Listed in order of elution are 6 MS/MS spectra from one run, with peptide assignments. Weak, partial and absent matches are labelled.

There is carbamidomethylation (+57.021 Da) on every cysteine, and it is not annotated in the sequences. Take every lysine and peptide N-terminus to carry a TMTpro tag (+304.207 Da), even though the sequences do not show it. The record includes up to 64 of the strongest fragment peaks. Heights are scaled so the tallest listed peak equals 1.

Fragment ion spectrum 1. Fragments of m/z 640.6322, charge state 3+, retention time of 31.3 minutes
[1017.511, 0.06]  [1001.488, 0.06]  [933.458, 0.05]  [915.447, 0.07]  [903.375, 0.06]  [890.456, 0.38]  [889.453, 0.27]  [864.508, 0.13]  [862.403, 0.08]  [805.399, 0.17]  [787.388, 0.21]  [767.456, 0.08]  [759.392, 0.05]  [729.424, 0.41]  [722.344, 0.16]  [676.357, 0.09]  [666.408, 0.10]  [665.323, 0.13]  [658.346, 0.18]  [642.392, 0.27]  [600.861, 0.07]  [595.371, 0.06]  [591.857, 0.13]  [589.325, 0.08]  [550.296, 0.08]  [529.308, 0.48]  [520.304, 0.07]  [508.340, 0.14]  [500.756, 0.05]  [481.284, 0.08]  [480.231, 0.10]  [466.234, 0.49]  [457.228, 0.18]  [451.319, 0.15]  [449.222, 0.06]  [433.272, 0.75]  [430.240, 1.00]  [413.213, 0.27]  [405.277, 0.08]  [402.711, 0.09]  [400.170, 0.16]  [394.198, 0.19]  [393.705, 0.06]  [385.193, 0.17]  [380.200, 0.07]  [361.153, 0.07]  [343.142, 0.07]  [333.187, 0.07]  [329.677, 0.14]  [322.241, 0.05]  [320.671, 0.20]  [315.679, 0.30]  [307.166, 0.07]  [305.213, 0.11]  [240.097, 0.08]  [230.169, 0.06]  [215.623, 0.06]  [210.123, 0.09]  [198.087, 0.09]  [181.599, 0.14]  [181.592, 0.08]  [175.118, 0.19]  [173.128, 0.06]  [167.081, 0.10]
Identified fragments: 430.240 = y4, 433.272 = b1, 529.308 = y5, 729.424 = y7, 889.453 = y8, 413.213 = y4-NH3, 642.392 = y6, 175.118 = y1, 805.399 = b5-H3PO4, 305.213 = intact tag, 676.357 = b4-H3PO4, 405.277 = a1, 589.325 = b3-H3PO4, 343.142 = int. CSI-H2O, 333.187 = y3, 361.153 = int. CSI, 520.304 = b2, 903.375 = b5, 215.623 = y4(2+), 1017.511 = y9, 933.458 = b6-H3PO4
Leading candidate: QSS[Phospho]SEQCSIVPSAR
Estimated probability: 0.75
Not ruled out: QSSS[Phospho]EQCSIVPSAR (0.20)

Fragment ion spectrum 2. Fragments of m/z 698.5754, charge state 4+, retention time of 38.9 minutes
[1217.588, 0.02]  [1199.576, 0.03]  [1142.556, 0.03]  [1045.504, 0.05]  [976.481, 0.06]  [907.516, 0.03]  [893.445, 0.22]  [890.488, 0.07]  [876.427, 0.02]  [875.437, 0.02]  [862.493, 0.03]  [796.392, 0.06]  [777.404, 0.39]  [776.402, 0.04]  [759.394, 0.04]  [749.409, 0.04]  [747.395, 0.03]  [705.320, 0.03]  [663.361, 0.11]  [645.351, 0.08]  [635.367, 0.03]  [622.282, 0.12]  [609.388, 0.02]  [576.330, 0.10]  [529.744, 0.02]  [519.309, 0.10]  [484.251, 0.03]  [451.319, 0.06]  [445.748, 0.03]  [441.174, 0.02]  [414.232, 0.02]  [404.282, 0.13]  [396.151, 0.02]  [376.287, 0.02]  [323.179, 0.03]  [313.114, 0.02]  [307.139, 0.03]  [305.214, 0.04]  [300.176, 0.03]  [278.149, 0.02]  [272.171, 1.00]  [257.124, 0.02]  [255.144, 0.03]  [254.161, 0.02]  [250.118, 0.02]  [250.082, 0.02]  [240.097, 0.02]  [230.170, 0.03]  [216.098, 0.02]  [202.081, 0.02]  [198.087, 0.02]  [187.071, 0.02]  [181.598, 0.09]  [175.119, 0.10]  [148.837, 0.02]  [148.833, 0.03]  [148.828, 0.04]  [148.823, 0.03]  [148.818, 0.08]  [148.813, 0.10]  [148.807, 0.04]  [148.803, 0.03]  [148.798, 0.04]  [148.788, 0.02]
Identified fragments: 272.171 = y2, 777.404 = b5, 893.445 = y8, 404.282 = b1, 622.282 = int. PPNTPD, 663.361 = b4, 519.309 = b2, 175.119 = y1, 576.330 = b3, 645.351 = b4-H2O, 890.488 = b6, 976.481 = y9-H3PO4, 796.392 = y7, 749.409 = a5, 759.394 = b5-H2O, 305.214 = intact tag, 635.367 = a4, 484.251 = y4, 862.493 = a6, 255.144 = y2-NH3, 875.437 = y8-H2O, 187.071 = int. EG, 376.287 = a1, 216.098 = int. SQ, 202.081 = int. SN, 1217.588 = y12-H3PO4, 198.087 = int. SQ-H2O, 254.161 = y2-H2O, 257.124 = int. QQ, 876.427 = y8-NH3
Leading candidate: VDGSNLEGGSQQGPST[Phospho]PPNTPDPR
Estimated probability: 0.90
Not ruled out: VDGSNLEGGSQQGPS[Phospho]TPPNTPDPR (0.10)
Formula: C106[13C]7H181N32[15N]2O46P

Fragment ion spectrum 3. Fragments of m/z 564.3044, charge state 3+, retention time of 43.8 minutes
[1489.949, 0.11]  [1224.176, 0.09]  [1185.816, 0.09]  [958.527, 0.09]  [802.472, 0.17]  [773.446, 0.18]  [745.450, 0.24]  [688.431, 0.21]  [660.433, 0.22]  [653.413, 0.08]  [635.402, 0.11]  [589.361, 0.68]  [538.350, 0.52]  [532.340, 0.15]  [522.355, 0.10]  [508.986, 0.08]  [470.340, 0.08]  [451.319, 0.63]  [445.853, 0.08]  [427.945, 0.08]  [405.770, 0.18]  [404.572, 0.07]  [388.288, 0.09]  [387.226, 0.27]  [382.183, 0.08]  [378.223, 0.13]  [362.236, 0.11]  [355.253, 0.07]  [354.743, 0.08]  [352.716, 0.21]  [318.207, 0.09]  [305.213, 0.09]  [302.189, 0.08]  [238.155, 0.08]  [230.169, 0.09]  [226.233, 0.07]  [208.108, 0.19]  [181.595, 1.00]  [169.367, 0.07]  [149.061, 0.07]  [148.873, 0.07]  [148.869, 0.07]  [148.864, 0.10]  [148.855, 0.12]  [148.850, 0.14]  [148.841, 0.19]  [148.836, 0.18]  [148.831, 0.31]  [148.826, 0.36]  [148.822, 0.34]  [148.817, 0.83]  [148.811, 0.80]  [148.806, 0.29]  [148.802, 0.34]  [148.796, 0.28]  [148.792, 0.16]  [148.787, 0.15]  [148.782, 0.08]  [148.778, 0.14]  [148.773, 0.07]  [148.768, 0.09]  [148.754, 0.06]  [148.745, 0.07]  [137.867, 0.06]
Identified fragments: 589.361 = b4, 451.319 = y1, 538.350 = y2, 745.450 = b6, 660.433 = a5, 352.716 = y4-H3PO4(2+), 688.431 = b5, 802.472 = b7, 532.340 = b3, 362.236 = b1, 635.402 = y3, 305.213 = intact tag, 318.207 = y3(2+), 958.527 = b9-H3PO4
Leading candidate: GLGGVGGSS[Phospho]PSK
Estimated probability: 0.95
Formula: C57[13C]14H122N15[15N]4O25P

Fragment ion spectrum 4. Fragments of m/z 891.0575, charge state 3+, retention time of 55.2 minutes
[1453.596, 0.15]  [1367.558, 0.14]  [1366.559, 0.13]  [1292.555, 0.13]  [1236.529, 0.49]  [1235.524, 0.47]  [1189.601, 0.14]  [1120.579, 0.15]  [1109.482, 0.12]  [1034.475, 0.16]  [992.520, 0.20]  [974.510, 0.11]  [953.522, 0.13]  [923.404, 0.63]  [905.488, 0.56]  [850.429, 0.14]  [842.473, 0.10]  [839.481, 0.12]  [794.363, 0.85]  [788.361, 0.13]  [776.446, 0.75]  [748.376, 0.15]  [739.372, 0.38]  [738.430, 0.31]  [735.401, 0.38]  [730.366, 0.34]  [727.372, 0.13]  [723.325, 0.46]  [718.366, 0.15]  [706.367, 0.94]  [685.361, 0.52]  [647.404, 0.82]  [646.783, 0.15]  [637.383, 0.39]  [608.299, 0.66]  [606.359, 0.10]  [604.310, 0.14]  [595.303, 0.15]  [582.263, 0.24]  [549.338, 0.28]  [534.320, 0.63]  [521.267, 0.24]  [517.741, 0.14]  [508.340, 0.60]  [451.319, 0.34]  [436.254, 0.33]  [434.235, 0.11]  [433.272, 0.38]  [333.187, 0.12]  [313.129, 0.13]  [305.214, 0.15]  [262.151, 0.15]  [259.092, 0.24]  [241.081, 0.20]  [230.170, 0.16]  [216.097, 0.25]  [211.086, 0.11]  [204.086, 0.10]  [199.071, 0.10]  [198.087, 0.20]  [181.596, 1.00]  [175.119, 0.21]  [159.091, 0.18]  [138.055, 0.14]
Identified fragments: 794.363 = y8, 647.404 = b3, 776.446 = b4, 608.299 = y6, 923.404 = y9, 534.320 = b2, 905.488 = b5, 1236.529 = y12-H3PO4 isotope, 1235.524 = y12-H3PO4, 723.325 = y7, 433.272 = b1, 216.097 = int. SQ, 521.267 = y5, 259.092 = int. EE, 175.119 = y1, 992.520 = b6, 198.087 = int. SQ-H2O, 241.081 = int. EE-H2O, 159.091 = imm W, 1453.596 = y14-H3PO4, 262.151 = y2, 305.214 = intact tag, 1120.579 = b7, 1367.558 = y13-H3PO4 isotope, 1189.601 = b8-H2O, 1366.559 = y13-H3PO4, 1109.482 = y10, 333.187 = y3, 434.235 = y4, 974.510 = b6-H2O
Leading candidate: QTLEESQSMGS[Phospho]WEADSSTASR
Estimated probability: 0.99
Formula: C99[13C]7H169N28[15N]2O46PS
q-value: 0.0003

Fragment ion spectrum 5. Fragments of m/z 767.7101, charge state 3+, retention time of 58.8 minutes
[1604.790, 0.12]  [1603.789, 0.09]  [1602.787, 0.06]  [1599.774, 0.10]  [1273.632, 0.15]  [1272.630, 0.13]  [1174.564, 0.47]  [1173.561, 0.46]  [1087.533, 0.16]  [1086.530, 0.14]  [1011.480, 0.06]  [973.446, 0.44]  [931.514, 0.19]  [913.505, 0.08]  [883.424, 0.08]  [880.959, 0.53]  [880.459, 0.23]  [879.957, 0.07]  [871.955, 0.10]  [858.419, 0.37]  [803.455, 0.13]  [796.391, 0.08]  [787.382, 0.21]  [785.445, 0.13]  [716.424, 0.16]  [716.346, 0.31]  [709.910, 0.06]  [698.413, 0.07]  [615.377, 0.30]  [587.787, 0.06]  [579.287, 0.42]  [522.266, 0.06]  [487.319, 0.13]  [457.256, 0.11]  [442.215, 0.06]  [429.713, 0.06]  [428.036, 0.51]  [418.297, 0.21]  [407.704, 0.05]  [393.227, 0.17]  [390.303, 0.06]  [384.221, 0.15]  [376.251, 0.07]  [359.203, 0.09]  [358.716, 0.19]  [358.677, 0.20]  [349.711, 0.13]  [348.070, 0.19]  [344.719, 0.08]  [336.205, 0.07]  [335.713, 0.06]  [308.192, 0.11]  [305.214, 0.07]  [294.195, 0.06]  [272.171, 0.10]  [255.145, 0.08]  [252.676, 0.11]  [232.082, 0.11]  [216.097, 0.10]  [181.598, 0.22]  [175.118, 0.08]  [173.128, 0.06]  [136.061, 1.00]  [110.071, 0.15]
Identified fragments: 1174.564 = y11 isotope, 1173.561 = y11, 973.446 = y9, 579.287 = y5, 858.419 = y8, 716.346 = y6, 615.377 = b3-H3PO4, 787.382 = y7, 418.297 = b1, 358.677 = y6(2+), 931.514 = b6-H3PO4, 716.424 = b4-H3PO4, 1087.533 = y10 isotope, 1273.632 = y12 isotope, 110.071 = imm H, 1086.530 = y10, 803.455 = b5-H3PO4, 487.319 = b2-H3PO4, 1272.630 = y12, 216.097 = int. SQ, 272.171 = y2, 359.203 = y3, 883.424 = b5-H2O, 255.145 = y2-NH3, 175.118 = y1, 796.391 = b4-H2O, 305.214 = intact tag, 390.303 = a1, 522.266 = y4, 1011.480 = b6-H2O, 429.713 = y8(2+)
Leading candidate: IS[Phospho]QTSQVSIDAAHGYSPR
Estimated probability: 0.99
Formula: C89[13C]7H155N26[15N]2O35P
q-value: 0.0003

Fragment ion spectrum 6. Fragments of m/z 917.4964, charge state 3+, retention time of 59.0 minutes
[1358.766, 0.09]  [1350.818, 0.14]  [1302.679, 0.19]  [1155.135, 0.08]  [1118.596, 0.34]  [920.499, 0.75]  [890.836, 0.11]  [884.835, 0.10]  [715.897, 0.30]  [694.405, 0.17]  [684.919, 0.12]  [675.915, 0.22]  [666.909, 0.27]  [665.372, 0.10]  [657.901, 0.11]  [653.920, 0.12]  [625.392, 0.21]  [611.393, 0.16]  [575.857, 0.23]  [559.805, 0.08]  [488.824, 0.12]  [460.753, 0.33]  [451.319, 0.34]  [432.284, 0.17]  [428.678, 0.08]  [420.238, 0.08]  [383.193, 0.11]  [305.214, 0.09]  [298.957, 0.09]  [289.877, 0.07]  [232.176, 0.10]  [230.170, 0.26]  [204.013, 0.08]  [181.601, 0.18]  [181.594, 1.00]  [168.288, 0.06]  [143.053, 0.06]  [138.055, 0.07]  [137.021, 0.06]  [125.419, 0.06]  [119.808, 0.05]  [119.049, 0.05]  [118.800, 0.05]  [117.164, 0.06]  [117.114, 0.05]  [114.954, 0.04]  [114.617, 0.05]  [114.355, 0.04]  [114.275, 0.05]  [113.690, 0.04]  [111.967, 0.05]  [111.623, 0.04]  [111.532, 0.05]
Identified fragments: 920.499 = y5, 1118.596 = y7, 451.319 = y1, 460.753 = y5(2+), 715.897 = b8-H2O(2+), 575.857 = b6-H3PO4(2+), 675.915 = b8-H3PO4(2+), 625.392 = b7-H3PO4(2+), 1302.679 = y9, 694.405 = y3, 432.284 = b3-H3PO4(2+), 1350.818 = b8-H3PO4, 488.824 = b4-H3PO4(2+), 383.193 = int. TPSP, 884.835 = parent-H3PO4(3+), 665.372 = b7-H2O(2+), 305.214 = intact tag, 559.805 = y7(2+)
Leading candidate: KGS[Phospho]LSSVTPSPTPENEK
Estimated probability: 0.95
Formula: C98[13C]21H200N23[15N]6O41P

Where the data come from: The sample was sourced from Mus musculus. Cleavage enzyme: trypsin. Frag. method: HCD.